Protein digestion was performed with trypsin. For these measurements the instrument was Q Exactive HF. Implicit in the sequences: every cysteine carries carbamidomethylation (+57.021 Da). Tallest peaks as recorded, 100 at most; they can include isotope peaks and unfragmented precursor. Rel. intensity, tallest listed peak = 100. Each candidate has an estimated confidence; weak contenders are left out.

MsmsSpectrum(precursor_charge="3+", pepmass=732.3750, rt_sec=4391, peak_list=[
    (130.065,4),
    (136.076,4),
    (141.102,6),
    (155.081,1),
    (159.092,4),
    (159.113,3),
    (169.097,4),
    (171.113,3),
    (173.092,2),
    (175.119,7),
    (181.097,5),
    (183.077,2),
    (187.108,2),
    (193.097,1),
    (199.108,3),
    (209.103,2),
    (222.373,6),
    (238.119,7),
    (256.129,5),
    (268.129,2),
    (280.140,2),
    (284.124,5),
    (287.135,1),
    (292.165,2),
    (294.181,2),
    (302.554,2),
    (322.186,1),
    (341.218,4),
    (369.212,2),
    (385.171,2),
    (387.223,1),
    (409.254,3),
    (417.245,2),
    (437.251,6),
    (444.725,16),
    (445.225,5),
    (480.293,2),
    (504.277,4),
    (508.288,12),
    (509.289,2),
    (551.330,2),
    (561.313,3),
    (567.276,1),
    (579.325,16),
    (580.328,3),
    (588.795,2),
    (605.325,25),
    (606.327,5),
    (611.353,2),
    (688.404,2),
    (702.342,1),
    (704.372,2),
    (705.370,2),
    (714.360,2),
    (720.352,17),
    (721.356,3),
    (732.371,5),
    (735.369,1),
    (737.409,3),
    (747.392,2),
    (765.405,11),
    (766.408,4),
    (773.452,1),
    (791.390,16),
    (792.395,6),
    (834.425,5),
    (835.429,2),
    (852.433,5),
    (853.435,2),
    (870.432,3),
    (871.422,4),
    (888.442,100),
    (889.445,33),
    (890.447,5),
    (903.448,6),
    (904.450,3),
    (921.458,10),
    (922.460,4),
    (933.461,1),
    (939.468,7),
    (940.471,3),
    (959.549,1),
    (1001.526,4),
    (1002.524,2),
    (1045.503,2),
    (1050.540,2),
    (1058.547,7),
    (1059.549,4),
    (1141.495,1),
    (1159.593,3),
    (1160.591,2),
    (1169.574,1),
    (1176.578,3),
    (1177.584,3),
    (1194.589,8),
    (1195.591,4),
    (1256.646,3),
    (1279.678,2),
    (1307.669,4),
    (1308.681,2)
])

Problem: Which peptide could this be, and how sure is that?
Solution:
* SVLHAAWSSPTGLPADTSIER 99%

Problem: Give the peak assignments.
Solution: 175.119 y1, 417.245 y3, 504.277 y4, 605.325 y5, 720.352 y6, 791.390 y7, 888.442 y8, 444.725 y8(2+), 1001.526 y9, 1058.547 y10, 1159.593 y11, 1256.646 y12, 187.108 b2, 437.251 b4, 508.288 b5, 579.325 b6, 765.405 b7, 852.433 b8, 939.468 b9, 1194.589 b12, 1307.669 b13, 287.135 y2-17, 702.342 y6-18, 870.432 y8-18, 871.422 y8-17, 169.097 b2-18, 561.313 b6-18, 747.392 b7-18, 834.425 b8-18, 921.458 b9-18, 1176.578 b12-18, 588.795 b12-18(2+), 159.113 a2, 409.254 a4, 480.293 a5, 551.330 a6, 737.409 a7, 1279.678 a13, 732.371 p(3+), 171.113 internal GL, 181.097 internal PT-18, 199.108 internal PT, 209.103 internal HA, 238.119 internal PTG-18, 256.129 internal PTG, 280.140 internal HAA, 284.124 internal PAD, 322.186 internal LHA, 369.212 internal PTGL, 385.171 internal PADT, 159.092 imm(W), 445.225 y8(2+) iso1, 509.289 b5 iso1, 580.328 b6 iso1, 606.327 y5 iso1, 721.356 y6 iso1, 766.408 b7 iso1, 792.395 y7 iso1, 835.429 b8-18 iso1, 853.435 b8 iso1, 889.445 y8 iso1, 890.447 y8 iso2, 922.460 b9-18 iso1, 940.471 b9 iso1, 1002.524 y9 iso1, 1059.549 y10 iso1, 1160.591 y11 iso1, 1177.584 b12-18 iso1, 1195.591 b12 iso1, 1308.681 b13 iso1

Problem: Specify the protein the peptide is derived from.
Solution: Gamma carbonic anhydrase-like 2, mitochondrial (KK1_033351, A0A151RRH1), residues 120 to 140.

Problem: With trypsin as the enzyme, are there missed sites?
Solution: It has none.

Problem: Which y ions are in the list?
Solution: y1, y3, y4, y5, y6, y7, y8, y9, y10, y11 and y12.